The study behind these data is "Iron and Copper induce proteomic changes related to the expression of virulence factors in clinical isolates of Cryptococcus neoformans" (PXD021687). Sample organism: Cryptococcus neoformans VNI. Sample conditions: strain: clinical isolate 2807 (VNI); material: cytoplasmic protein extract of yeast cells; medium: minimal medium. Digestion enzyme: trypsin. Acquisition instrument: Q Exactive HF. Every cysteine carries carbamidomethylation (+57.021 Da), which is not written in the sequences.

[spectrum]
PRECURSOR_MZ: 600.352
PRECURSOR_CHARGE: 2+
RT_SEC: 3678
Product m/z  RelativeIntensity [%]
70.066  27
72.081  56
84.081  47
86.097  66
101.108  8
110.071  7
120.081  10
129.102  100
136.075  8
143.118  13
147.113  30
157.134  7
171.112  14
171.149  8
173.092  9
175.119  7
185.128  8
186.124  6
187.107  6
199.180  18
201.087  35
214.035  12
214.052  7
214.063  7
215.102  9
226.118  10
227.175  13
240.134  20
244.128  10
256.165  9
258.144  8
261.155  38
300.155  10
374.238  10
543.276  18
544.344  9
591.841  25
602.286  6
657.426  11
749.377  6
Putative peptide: KEGLDIGLINK (99%)
Molecular formula: C53H94N14O17
Monoisotopic mass: 1198.6921 Da
Share of listed intensity explained: 56%
Cleavages seen: 6 of 10
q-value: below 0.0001
Protein's organism: Cryptococcus neoformans
Order not fixed by the main ion series: K1-E2, G3-D5, G7-L8
Fragment annotation:
| m/z | ion |
|---|---|
| 84.081 | imm K-17 |
| 86.097 | imm L/I |
| 101.108 | a1 |
| 129.102 | y1-18 |
| 147.113 | y1 |
| 240.134 | b2-18 |
| 244.128 | y2-17 |
| 258.144 | b2 |
| 261.155 | y2 |
| 300.155 | internal EGL |
| 374.238 | y3 |
| 543.276 | b5 |
| 544.344 | y5 |
| 591.841 | precursor-17(2+) |
| 657.426 | y6 |